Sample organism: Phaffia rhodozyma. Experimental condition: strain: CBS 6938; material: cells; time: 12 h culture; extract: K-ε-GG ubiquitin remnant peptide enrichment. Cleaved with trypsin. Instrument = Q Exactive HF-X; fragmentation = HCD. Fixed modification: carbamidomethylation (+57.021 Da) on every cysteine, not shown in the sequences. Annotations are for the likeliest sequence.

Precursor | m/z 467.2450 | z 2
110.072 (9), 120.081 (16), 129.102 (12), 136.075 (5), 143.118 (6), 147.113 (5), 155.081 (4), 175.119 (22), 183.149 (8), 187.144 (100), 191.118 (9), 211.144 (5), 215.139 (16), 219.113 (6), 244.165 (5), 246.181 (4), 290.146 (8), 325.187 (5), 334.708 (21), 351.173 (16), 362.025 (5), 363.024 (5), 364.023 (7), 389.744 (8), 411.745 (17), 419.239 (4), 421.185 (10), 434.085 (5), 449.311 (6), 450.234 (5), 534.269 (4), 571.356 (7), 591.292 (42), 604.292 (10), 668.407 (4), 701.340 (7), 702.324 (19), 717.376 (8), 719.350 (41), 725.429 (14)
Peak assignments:
* 175.119 = y1 +R
* 290.146 = y2 +D
* 421.185 = y3 +M
* 534.269 = y4 +L
* 591.292 = y5 +G
* 719.350 = y6 +Q
* 215.139 = b2 +TL
* 701.340 = y6-H2O
* 702.324 = y6-NH3
* 351.173 = y6-H2O²⁺
* 325.187 = b3-H2O
* 187.144 = a2
Putative peptide: TLQGLMDR
Assignment confidence: 0.99
Theoretical neutral mass: 932.4750 Da
Precursor mass error: +0.5 ppm
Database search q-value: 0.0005
Protein: Nucleoporin Nup88 (A0A0F7SL60)
Position in protein: 741-748
Taxon: Phaffia rhodozyma
Measured neutral mass: 932.475 Da